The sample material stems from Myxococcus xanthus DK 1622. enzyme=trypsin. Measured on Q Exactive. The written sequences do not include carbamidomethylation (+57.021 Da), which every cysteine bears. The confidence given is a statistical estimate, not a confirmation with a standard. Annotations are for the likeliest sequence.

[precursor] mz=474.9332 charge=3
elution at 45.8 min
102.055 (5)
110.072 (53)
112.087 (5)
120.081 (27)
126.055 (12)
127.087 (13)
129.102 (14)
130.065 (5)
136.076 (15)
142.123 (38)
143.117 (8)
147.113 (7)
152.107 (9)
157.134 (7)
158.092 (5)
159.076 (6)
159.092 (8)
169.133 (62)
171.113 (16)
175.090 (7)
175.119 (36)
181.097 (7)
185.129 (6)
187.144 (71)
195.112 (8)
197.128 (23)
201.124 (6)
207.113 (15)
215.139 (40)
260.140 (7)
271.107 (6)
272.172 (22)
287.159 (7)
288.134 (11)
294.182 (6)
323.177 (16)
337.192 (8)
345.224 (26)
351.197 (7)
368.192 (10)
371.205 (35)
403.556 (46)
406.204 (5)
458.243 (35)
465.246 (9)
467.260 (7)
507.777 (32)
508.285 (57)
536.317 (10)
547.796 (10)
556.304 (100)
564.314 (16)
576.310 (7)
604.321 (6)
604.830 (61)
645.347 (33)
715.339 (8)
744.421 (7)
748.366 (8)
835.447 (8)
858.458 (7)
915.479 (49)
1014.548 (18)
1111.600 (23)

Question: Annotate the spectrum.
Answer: 175.119 [y1]; 345.224 [y3]; 508.285 [y4]; 645.347 [y5]; 323.177 [y5^2]; 744.421 [y6]; 858.458 [y7]; 915.479 [y8]; 458.243 [y8^2]; 1014.548 [y9]; 507.777 [y9^2]; 1111.600 [y10]; 556.304 [y10^2]; 371.205 [y10^3]; 604.830 [y11^2]; 403.556 [y11^3]; 215.139 [b2]; 158.092 [y1-NH3]; 547.796 [y10-NH3^2]; 197.128 [b2-H2O]; 294.182 [b3-H2O]; 187.144 [a2]; 143.117 [int GL-CO]; 171.113 [int GL]; 195.112 [int PP]; 368.192 [int PVGN]; 465.246 [int PPVGN]; 467.260 [int PVGNV]; 564.314 [int PPVGNV]; 604.321 [int PVGNVH]; 110.072 [H immonium]; 112.087 [R-NH3 immonium]; 136.076 [Y immonium]

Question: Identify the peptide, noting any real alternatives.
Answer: ITPPVGNVHYGLR, probability 99%